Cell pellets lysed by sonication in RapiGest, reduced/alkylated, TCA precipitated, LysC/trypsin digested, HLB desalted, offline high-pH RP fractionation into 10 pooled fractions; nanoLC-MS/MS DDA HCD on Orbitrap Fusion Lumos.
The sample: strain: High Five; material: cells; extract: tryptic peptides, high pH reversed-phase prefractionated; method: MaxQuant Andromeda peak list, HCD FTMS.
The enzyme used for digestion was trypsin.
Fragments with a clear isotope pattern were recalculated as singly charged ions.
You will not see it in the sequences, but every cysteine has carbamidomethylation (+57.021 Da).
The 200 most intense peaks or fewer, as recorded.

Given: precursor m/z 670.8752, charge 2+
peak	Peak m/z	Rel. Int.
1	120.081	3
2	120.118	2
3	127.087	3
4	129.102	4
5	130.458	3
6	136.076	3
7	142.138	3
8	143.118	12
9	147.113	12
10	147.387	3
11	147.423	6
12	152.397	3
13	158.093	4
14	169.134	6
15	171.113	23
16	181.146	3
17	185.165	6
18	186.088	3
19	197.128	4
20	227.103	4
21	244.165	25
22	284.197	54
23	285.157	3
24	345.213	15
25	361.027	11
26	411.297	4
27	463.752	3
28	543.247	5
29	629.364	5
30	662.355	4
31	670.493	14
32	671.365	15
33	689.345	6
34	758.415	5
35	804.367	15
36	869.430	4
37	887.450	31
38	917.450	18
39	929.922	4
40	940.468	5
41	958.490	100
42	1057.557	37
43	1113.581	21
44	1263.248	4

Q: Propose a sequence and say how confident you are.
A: GLLVAEENVATPK
Certainty: secure

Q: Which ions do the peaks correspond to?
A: y1 147.113, y2 244.165, y3 345.213, y6 629.364, y7 758.415, y8 887.450, y9 958.490, y10 1057.557, b2 171.113, b3 284.197, y1-18 129.102, y8-18 869.430, y9-18 940.468, a2 143.118, p-17^2 662.355, NVA internal 285.157

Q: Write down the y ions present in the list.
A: y1, y2, y3, y6, y7, y8, y9 and y10.

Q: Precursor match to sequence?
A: The m/z should be 670.8746 in theory, so the error is +0.8 ppm.

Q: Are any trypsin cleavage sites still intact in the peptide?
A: No site was missed.

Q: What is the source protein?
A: BTB/POZ domain-containing protein 9 (LOC113504434, A0A7E5WQT2, Trichoplusia ni), residues 280 to 292.